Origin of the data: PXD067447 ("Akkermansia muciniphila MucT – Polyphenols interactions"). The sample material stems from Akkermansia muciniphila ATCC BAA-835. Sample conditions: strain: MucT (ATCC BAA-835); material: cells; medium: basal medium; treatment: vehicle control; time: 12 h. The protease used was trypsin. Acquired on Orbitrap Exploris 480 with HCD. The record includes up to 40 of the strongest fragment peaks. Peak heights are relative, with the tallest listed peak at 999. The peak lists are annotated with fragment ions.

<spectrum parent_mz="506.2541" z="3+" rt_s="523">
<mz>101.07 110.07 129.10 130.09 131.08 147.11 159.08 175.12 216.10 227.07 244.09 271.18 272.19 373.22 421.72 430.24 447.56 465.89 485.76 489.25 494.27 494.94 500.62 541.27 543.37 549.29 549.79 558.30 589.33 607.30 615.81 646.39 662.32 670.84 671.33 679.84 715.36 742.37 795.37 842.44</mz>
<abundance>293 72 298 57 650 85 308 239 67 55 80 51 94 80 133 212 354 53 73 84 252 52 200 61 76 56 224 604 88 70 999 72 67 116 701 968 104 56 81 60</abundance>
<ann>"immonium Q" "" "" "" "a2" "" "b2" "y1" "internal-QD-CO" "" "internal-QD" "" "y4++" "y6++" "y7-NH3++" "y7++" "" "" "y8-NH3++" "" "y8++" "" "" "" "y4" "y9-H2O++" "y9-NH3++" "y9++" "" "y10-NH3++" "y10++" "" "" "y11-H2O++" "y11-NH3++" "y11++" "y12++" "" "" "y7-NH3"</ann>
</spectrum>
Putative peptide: SAQDQQNSDRIVR (confident, 99%)
Precursor error: +1.0 ppm
Intensity explained: 78%
Backbone bonds with an ion: 9 of 12
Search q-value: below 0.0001
From protein: Capsular exopolysaccharide family (Amuc_1413, B2UKW3)
Order taken from the database: S8-D9, R10-V12